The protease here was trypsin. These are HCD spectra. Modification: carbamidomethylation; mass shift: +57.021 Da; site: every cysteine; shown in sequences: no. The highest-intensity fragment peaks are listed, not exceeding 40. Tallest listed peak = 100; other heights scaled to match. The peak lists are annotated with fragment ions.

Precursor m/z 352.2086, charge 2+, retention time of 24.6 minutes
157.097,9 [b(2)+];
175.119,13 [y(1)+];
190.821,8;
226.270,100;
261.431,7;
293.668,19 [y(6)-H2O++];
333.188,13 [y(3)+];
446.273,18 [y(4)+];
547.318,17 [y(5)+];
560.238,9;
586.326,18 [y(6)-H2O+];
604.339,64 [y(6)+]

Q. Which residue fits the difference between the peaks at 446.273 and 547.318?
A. The gap equals 101.045 and corresponds to threonine (T), which has a residue mass of 101.048.

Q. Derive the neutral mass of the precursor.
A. 702.403 Da, i.e. (m/z − 1.00728) × 2.

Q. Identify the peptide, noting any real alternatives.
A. VGTLSAR
Estimated confidence: very high, 99%
Alternative assignments: none in contention

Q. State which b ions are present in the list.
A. b2.